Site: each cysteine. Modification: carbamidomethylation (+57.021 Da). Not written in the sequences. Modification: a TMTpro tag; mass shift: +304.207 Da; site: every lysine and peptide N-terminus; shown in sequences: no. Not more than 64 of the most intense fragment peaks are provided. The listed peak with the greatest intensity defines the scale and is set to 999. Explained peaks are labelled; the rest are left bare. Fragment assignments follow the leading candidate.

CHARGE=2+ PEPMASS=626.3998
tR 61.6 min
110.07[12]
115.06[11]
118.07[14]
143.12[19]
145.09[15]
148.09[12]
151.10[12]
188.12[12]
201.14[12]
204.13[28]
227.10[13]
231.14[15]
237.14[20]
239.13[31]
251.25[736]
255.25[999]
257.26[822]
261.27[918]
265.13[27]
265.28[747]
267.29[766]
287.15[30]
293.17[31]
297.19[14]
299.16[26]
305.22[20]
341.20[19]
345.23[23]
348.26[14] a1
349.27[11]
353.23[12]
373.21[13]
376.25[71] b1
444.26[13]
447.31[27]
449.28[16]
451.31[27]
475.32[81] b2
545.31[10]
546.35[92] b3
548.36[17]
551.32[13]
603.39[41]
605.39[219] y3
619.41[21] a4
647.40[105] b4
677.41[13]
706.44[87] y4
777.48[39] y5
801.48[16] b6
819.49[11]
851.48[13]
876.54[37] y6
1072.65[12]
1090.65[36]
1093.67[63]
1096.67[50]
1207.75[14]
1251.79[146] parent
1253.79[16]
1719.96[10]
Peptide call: AVATPGK
Estimated confidence: 90%
Modified residues: only the fixed ones
Molecular formula: C44[13C]14H100N10[15N]4O15
Precursor mass error: +0.5 ppm
Matched intensity: 14%
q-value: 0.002
Precursor neutral mass: 1250.785 Da
Residues the ladder does not order: P5-G6

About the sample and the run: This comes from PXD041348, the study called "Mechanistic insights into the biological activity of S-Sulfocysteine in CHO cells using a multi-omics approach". Organism of origin: Cricetulus griseus. The study examines how S-sulfocysteine, a cysteine derivative used in feeds, is taken up and metabolized by antibody-producing CHO-K1 GS cells during a fed-batch process. Cells fed cysteine or S-sulfocysteine were sampled over culture days for metabolomics and TMT-based proteomics. These runs are high-pH fractions of one TMT-multiplexed day-10 proteome sample. The sample: run type: fraction series; strain: CHO-K1 GS; material: cells; extract: tryptic peptides, high pH reversed-phase fraction; fraction: fraction 3. Enzyme used for proteolysis: trypsin. The mass spectrometer used for acquisition was timsTOF Pro.